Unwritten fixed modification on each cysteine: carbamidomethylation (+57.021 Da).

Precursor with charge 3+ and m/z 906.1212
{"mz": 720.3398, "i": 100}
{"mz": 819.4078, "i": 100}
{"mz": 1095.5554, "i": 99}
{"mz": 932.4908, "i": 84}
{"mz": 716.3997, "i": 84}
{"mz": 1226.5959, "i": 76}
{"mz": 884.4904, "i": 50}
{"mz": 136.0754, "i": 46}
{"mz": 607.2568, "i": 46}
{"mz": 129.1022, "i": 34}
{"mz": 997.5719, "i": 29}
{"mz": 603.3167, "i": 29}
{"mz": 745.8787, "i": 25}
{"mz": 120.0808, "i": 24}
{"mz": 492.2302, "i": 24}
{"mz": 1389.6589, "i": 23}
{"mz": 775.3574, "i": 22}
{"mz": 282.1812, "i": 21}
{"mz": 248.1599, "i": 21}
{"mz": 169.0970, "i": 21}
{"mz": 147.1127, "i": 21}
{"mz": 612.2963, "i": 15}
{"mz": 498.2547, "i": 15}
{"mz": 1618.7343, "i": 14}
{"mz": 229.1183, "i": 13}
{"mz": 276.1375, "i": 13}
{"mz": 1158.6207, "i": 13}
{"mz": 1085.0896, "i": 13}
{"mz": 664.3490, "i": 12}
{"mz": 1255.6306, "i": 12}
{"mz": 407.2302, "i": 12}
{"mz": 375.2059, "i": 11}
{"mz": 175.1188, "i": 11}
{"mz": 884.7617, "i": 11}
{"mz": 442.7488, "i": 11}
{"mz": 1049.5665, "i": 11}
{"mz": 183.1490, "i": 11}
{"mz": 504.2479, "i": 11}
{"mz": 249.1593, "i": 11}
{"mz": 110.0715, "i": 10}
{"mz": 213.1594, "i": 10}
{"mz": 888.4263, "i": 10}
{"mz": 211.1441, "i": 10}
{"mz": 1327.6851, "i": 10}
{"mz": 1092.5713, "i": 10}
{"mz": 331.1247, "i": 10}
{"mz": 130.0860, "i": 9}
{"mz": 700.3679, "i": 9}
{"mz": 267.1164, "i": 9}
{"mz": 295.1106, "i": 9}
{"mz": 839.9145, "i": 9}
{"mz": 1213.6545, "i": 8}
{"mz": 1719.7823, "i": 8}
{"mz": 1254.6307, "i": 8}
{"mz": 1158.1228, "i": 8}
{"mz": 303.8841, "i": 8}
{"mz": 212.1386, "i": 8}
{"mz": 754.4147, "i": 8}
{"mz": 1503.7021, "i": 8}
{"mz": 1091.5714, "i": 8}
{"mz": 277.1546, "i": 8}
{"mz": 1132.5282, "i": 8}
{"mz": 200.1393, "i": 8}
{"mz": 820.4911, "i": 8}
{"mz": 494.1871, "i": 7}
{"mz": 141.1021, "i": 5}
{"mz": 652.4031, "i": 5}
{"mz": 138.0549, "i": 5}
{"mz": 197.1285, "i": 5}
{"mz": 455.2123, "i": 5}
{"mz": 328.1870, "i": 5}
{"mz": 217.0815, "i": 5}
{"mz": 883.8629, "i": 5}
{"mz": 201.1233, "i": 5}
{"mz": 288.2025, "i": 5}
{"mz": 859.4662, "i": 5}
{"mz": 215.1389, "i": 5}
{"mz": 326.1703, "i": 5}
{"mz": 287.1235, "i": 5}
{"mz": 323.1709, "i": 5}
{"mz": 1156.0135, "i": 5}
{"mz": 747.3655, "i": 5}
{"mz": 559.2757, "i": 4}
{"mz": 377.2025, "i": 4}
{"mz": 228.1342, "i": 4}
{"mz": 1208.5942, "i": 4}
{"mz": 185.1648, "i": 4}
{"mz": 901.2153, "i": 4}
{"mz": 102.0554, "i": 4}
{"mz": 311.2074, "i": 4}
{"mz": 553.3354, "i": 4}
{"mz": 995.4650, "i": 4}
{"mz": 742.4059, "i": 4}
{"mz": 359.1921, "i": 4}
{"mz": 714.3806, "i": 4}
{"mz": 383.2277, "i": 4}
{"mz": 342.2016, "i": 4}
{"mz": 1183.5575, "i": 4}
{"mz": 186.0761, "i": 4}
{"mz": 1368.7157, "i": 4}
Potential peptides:
- M(ox)KVEVLPALTDNYMYLVIDDETK (99%)
Share of listed intensity explained: 80%
Bonds covered: 21 of 22
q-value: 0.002
Precursor neutral mass: 2715.342 Da
Annotation:
  720.3398 y6+
  819.4078 y7+
  1095.5554 y9+
  932.4908 y8+
  716.3997 b6+
  1226.5959 y10+
  884.4904 b8+
  136.0754 Imm-Y
  607.2568 y5+
  129.1022 y1-H2O+
  997.5719 b9+
  603.3167 b5+
  745.8787 b13++
  492.2302 y4+
  1389.6589 y11+
  282.1812 int LPA
  248.1599 y2+
  169.0970 int PA
  147.1127 y1+
  612.2963 int PALTDN
  498.2547 int PALTD
  1618.7343 y13+
  229.1183 int VE
  276.1375 b2+
  664.3490 b12++
  407.2302 b7++
  375.2059 b3+
  442.7488 b8++
  183.1490 int LP-CO
  504.2479 b4+
  249.1593 int YL-CO
  213.1594 int VL
  211.1441 int LP
  1327.6851 b12+
  331.1247 int TDN
  130.0860 y1-NH3+
  267.1164 int YM-CO
  295.1106 int YM
  1213.6545 b11+
  1719.7823 y14+
  212.1386 b2-CH4SO+
  1503.7021 y12+
  277.1546 int YL
  820.4911 b8-CH4SO+
  494.1871 int TDNY
  141.1021 int PA-CO
  652.4031 b6-CH4SO+
  197.1285 int LT-H2O
  328.1870 int VEV
  217.0815 int TD
  201.1233 int VE-CO
  215.1389 int LT
  377.2025 y3+
  1208.5942 y10-H2O+
  185.1648 int VL-CO
  102.0554 Imm-E
  311.2074 b3-CH4SO+
  359.1921 y3-H2O+
  383.2277 int PALT
  342.2016 int EVL

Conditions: Source organism: Homo sapiens. Sample details: material: right atrium biopsy; clinical group: mitral valve regurgitation; fraction: 11. Digestion protease: trypsin. Setup: Q Exactive, HCD.